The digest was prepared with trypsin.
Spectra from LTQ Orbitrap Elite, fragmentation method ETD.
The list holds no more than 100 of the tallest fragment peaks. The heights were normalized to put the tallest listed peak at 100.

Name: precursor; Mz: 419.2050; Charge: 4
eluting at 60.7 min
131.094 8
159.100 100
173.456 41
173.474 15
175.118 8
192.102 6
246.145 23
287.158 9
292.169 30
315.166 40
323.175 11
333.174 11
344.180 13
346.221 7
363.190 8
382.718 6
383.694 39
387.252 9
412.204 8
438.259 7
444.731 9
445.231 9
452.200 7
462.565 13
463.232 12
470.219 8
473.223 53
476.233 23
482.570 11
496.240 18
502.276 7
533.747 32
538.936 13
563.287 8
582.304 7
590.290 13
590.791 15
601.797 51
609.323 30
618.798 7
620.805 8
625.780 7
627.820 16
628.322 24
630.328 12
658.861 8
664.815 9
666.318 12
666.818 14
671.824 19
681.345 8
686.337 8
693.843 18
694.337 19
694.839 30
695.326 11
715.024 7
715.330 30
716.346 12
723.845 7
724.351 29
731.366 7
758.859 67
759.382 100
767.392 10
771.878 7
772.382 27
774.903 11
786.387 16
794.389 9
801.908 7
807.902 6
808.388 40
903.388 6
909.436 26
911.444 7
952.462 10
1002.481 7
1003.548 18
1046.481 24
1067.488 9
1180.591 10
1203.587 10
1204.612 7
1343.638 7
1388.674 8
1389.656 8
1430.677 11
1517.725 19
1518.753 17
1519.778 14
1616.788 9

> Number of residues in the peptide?
A total of 14 residues.

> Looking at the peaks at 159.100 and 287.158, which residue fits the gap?
The residue matching the gap of 128.058 is glutamine (Q), residue mass 128.059.

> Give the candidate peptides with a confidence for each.
DLSYLDQGHREGQR
Estimated probability: 0.99

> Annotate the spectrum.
{"175.118": "y1 +R", "159.100": "z1 +R", "287.158": "z2 +Q", "344.180": "z3 +G", "473.223": "z4 +E", "315.166": "z5²⁺ +R", "383.694": "z6²⁺ +H", "412.204": "z7²⁺ +G", "476.233": "z8²⁺ +Q", "533.747": "z9²⁺ +D", "590.290": "z10²⁺ +L", "671.824": "z11²⁺ +Y", "715.330": "z12²⁺ +S", "771.878": "z13²⁺ +L", "246.145": "c2 +DL", "333.174": "c3 +S", "496.240": "c4 +Y", "609.323": "c5 +L", "724.351": "c6 +D", "909.436": "c8 +QG", "1046.481": "c9 +H", "601.797": "c10²⁺ +R", "666.318": "c11²⁺ +E", "758.859": "c13²⁺ +GQ", "630.328": "z5+H", "767.392": "z6+H", "952.462": "z8+H", "1067.488": "z9+H", "1343.638": "z11+H", "1430.677": "z12+H", "590.791": "z10²⁺+i", "666.818": "c11²⁺+i"}

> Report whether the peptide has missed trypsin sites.
The number of missed sites is 1: after R10.

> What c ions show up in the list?
c2, c3, c4, c5, c6, c8, c9, c10, c11 and c13.